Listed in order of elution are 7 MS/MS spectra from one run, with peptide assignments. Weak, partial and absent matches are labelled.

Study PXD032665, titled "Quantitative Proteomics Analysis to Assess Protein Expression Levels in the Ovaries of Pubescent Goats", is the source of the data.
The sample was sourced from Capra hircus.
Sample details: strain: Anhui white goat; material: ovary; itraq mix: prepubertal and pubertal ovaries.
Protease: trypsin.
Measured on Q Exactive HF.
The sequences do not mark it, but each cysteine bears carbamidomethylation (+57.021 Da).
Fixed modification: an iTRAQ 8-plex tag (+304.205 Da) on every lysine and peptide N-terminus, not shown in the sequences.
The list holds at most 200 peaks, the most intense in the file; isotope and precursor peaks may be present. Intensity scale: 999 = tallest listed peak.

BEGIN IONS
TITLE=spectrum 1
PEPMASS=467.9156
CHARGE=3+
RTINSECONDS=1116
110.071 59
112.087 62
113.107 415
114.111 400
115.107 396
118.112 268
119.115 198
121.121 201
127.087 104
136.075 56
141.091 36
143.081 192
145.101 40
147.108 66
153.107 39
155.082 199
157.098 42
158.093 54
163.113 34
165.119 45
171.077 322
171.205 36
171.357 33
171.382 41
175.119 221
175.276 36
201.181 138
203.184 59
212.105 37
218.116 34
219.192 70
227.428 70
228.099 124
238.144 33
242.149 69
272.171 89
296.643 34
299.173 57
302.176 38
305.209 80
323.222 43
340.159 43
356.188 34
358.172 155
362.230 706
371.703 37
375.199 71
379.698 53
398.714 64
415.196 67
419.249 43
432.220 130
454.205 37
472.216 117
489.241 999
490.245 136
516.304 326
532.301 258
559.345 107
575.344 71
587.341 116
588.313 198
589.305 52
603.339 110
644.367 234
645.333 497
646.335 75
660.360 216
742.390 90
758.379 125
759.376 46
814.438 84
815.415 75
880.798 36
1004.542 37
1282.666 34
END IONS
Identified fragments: y1 +R at 175.119, y3 +P(ox)S at 375.199, y4 +G at 432.220, y5 +G at 489.241, y6 +V at 588.313, y7 +G at 645.333, y8 +P at 742.390, b1 +G at 362.230, b3 +P(ox)G at 532.301, b4 +A at 603.339, b5 +G at 660.360, b7 +PG at 814.438, y1-NH3 at 158.093, y3-NH3 at 358.172, y4-NH3 at 415.196, y5-NH3 at 472.216, a4 at 575.344, int. GP-CO at 127.087, int. P(ox)G-CO at 143.081, int. GP at 155.082, int. GV at 157.098, int. P(ox)G at 171.077, int. GPG at 212.105, int. GGP(ox) at 228.099, imm. R-NH3 at 112.087, tag reporter at 113.107, tag reporter at 114.111, tag reporter at 115.107, tag reporter at 118.112, tag reporter at 119.115, tag reporter at 121.121, y5 iso1 at 490.245, y7 iso1 at 646.335
Candidates:
- GP(ox)GAGPGVGGP(ox)SR (0.40)
- GPGAGP(ox)GVGGP(ox)SR (0.35)
Observed mass: 1400.725 Da

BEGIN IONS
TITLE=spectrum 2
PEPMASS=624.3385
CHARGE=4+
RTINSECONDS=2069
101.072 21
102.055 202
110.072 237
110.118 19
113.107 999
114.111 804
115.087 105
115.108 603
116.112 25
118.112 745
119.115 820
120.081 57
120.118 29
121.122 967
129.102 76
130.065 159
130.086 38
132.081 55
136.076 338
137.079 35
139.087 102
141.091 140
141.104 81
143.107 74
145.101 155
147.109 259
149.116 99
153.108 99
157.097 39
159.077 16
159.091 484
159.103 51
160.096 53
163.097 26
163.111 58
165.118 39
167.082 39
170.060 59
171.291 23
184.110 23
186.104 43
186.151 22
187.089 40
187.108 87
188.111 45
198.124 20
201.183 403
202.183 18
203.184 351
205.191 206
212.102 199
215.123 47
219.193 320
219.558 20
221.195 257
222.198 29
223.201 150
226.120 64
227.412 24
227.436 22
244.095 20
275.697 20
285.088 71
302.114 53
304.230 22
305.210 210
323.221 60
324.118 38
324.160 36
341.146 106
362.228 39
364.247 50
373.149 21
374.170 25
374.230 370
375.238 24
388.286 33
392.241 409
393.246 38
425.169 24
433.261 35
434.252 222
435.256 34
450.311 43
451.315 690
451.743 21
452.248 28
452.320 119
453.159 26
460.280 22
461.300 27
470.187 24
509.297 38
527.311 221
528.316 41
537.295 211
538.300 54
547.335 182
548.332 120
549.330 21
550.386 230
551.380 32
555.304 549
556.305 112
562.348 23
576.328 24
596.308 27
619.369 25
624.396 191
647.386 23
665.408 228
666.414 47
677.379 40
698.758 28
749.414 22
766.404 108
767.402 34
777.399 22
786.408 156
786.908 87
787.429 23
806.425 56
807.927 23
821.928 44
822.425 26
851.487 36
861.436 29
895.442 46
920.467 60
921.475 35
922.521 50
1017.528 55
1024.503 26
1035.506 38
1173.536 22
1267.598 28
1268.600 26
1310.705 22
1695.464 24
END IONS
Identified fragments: y1 +K at 451.315, y2 +V at 550.386, y2++ at 275.697, y3 +D at 665.408, y4 +W at 851.487, y5 +A at 922.521, b1 +S at 392.241, b2 +Y at 555.304, b4 +PN at 766.404, b5 +E at 895.442, b8++ +EKD at 786.408, b9++ +A at 821.928, b2-H2O at 537.295, b8-H2O++ at 777.399, a1 at 364.247, a2 at 527.311, int. PNE at 341.146, int. DAW at 373.149, int. PNEE at 470.187, int. KDA at 619.369, imm. E at 102.055, imm. Y at 136.076, imm. W at 159.091, whole tag at 305.210, tag reporter at 113.107, tag reporter at 114.111, tag reporter at 115.108, tag reporter at 116.112, tag reporter at 118.112, tag reporter at 119.115, tag reporter at 120.118, tag reporter at 121.122, imm. Y iso1 at 137.079, imm. W iso1 at 160.096, b1 iso1 at 393.246, y1 iso1 at 452.320, a2 iso1 at 528.316, b2-H2O iso1 at 538.300, b2 iso1 at 556.305, y3 iso1 at 666.414, b4 iso1 at 767.402, b8++ iso1 at 786.908, b9++ iso1 at 822.425
Candidates:
- SYPNEEKDAWDVK picked at isotope +1 (0.99)
Theoretical neutral mass: 2492.3315 Da
Matched intensity: 59%
Observed mass: 2493.325 Da (M+1 peak)
Order not shown by the fragments: P3-N4, E6-D8

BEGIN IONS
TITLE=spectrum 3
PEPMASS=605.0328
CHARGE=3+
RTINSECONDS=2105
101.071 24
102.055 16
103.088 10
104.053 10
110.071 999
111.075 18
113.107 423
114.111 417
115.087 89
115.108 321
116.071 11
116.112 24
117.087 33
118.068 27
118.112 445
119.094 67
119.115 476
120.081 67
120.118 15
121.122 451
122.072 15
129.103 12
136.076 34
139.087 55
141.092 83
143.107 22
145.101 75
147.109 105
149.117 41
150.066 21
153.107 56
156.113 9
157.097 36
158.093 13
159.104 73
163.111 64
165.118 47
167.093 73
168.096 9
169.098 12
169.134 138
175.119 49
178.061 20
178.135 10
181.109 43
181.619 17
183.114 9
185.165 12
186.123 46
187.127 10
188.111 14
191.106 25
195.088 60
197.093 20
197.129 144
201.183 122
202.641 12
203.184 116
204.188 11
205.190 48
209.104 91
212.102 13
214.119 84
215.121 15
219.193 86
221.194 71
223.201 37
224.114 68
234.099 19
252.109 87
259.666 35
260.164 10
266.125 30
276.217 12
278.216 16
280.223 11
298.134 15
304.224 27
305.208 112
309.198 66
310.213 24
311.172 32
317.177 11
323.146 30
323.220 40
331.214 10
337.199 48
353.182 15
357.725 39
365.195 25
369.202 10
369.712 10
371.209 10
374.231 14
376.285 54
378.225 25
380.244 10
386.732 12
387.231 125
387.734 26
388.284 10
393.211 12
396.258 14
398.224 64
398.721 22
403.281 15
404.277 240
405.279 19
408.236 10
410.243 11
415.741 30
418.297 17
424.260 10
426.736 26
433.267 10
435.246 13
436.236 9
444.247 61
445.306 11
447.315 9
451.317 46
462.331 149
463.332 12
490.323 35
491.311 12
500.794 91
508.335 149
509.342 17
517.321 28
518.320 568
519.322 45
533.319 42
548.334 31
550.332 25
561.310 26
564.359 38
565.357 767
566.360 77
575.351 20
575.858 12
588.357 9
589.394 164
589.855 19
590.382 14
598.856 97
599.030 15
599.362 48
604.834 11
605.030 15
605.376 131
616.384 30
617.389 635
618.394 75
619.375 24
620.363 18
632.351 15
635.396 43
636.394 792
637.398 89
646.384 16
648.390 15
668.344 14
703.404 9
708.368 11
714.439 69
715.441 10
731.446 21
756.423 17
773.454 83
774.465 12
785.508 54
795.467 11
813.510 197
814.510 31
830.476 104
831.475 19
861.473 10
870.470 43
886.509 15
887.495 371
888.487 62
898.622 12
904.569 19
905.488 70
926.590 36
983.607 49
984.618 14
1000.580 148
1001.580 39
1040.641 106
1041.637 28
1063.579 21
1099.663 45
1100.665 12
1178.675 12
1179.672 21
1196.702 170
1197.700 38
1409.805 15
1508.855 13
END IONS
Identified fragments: no assignments
Candidates: none found
Observed mass: 1812.077 Da

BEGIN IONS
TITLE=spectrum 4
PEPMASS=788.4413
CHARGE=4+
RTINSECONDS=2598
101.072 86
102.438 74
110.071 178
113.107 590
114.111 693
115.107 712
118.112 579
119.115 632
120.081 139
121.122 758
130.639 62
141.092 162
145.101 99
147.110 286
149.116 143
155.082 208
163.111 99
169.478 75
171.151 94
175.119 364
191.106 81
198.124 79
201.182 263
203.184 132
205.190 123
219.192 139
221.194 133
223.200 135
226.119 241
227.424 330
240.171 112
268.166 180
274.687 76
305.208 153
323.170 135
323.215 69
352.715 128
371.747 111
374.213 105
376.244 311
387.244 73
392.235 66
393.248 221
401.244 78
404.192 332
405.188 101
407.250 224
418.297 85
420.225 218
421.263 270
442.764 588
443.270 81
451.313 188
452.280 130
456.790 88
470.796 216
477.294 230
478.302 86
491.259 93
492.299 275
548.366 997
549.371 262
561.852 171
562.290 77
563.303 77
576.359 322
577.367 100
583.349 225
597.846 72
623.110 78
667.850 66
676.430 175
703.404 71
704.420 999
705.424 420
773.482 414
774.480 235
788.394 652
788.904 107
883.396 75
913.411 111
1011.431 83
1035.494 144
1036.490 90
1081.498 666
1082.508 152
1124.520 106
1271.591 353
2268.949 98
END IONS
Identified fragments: y1 +K at 451.313, y2 +P at 548.366, y2++ at 274.687, y3 +Q at 676.430, y4 +P at 773.482, y4++ at 387.244, b1 +A at 376.244, b2 +T at 477.294, b3 +V at 576.359, b4 +Q at 704.420, int. QPP at 323.170, int. PGLLA at 452.280, int. PPPQA at 491.259, int. PPPQAA at 562.290, imm. Q at 101.072, whole tag at 305.208, tag reporter at 113.107, tag reporter at 114.111, tag reporter at 115.107, tag reporter at 118.112, tag reporter at 119.115, tag reporter at 121.122, y2 iso1 at 549.371, b3 iso1 at 577.367, b4 iso1 at 705.424, y4 iso1 at 774.480
Candidates:
- ATVQPPPQAAGSSNQPGLLASVPQPK picked at isotope +2 (0.50)
- ATVQPPPQAAGSSN(deam)QPGLLASVPQPK picked at isotope +1 (0.30)
- ATVQPPPQAAGSSNQ(deam)PGLLASVPQPK picked at isotope +1 (0.05)
Observed mass: 3149.736 Da (M+2 peak)

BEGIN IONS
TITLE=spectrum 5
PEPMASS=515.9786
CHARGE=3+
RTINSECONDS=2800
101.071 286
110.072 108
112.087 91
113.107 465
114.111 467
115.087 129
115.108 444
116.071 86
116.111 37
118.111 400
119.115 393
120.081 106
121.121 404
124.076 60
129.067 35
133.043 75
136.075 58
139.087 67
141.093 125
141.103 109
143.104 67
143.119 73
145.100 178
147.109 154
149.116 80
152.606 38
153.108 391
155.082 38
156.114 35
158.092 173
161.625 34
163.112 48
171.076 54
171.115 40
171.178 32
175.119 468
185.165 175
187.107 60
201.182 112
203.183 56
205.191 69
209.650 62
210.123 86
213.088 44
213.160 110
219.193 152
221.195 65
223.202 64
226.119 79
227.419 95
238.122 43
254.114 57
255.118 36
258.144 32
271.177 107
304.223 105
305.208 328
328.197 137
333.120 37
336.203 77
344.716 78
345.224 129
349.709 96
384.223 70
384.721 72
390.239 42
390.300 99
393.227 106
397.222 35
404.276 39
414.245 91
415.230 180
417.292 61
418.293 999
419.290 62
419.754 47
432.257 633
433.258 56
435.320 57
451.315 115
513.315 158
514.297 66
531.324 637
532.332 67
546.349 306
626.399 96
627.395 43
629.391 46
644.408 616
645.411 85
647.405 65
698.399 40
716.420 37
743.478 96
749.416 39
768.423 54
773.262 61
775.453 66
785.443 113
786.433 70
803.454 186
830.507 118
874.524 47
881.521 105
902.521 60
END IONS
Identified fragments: y1 +R at 175.119, y3 +GL at 345.224, y4 +S at 432.257, y5 +V at 531.324, y6 +L at 644.408, y7 +V at 743.478, y8 +S at 830.507, b1 +L at 418.293, b2 +Q at 546.349, b3 +T at 647.405, b4 +S(-h2o) at 716.420, b5 +S at 803.454, b6 +V at 902.521, y1-NH3 at 158.092, y2-NH3 at 271.177, y3-NH3 at 328.197, y4-H2O at 414.245, y4-NH3 at 415.230, y5-H2O at 513.315, y5-NH3 at 514.297, y6-H2O at 626.399, y9-H2O at 881.521, b3-H2O at 629.391, b5-H2O at 785.443, b5-NH3 at 786.433, a1 at 390.300, a6 at 874.524, int. TS(-h2o) at 171.076, int. VL-CO at 185.165, int. SV at 187.107, int. VL at 213.160, int. SGL at 258.144, imm. Q at 101.071, imm. R-NH3 at 112.087, tag reporter at 113.107, tag reporter at 114.111, tag reporter at 115.108, tag reporter at 116.111, tag reporter at 118.111, tag reporter at 119.115, tag reporter at 121.121, y4 iso1 at 433.258, y5 iso1 at 532.332, y6 iso1 at 645.411
Candidates:
- LQTS(-h2o)SVLVSGLR (0.75)
- LQTSS(-h2o)VLVSGLR (0.10)
Observed mass: 1544.914 Da

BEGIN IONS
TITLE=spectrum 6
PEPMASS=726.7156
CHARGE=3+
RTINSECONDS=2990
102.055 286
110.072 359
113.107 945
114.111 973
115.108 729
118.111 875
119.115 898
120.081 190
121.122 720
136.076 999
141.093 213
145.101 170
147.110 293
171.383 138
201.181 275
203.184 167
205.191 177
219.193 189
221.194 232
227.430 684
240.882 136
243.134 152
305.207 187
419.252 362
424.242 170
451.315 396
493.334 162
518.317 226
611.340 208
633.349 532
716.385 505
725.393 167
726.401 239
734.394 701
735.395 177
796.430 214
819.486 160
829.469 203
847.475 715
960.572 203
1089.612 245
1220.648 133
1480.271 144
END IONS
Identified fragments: y1 +K at 451.315, y2 +C at 611.340, y4 +AN at 796.430, b1 +N at 419.252, b2 +V at 518.317, b3 +D at 633.349, b4 +T at 734.394, b5 +I at 847.475, b6 +L at 960.572, b7 +E at 1089.612, b4-H2O at 716.385, b5-H2O at 829.469, a5 at 819.486, int. LE at 243.134, imm. E at 102.055, imm. Y at 136.076, tag reporter at 113.107, tag reporter at 114.111, tag reporter at 115.108, tag reporter at 118.111, tag reporter at 119.115, tag reporter at 121.122, b4 iso1 at 735.395
Candidates:
- NVDTILEEYANCK picked at isotope +1 (0.99)
Theoretical neutral mass: 2176.1295 Da
Matched intensity: 72%
Observed mass: 2177.125 Da (M+1 peak)
Order not shown by the fragments: E8-Y9, A10-N11

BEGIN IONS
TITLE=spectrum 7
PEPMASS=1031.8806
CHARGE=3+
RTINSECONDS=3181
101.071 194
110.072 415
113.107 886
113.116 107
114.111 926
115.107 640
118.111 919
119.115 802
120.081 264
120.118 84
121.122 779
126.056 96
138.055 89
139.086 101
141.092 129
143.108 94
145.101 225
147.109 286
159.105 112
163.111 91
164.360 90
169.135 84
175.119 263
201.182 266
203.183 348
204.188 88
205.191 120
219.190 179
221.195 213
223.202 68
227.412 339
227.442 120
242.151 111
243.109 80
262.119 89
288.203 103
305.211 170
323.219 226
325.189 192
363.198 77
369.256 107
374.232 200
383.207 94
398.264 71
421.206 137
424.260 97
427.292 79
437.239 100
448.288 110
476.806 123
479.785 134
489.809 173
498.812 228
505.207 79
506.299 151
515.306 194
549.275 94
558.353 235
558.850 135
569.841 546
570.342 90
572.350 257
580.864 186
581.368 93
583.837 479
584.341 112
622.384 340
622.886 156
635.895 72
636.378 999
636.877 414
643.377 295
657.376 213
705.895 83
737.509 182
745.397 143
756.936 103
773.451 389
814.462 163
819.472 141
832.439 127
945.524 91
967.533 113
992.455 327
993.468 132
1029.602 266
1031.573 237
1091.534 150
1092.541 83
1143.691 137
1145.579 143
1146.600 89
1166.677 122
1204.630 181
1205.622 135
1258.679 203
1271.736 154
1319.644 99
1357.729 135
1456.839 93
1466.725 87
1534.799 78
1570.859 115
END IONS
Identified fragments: y1 +R at 175.119, y3 +TS at 363.198, y4 +W at 549.275, y6 +PV at 745.397, y7 +S at 832.439, y8 +C at 992.455, y9 +V at 1091.534, y10 +I at 1204.630, y11 +D at 1319.644, y12 +F at 1466.725, b1 +K at 737.509, b1++ at 369.256, b3++ +SA at 448.288, b4++ +T at 498.812, b5 +F at 1143.691, b5++ at 572.350, b6 +Q at 1271.736, b6++ at 636.378, b8++ +IQ at 756.936, b9++ +N(deam) at 814.462, b11++ +FD at 945.524, b4-H2O++ at 489.809, b18-NH3++ at 1357.729, int. PVW at 383.207, imm. Q at 101.071, whole tag at 305.211, tag reporter at 113.107, tag reporter at 113.116, tag reporter at 114.111, tag reporter at 115.107, tag reporter at 118.111, tag reporter at 119.115, tag reporter at 120.118, tag reporter at 121.122, b6++ iso1 at 636.877, y9 iso1 at 1092.541
Candidates:
- KSATFQIQN(deam)FDIVCSPVWTSR (0.80)
- KSATFQIQ(deam)NFDIVCSPVWTSR (0.05)
Observed mass: 3092.620 Da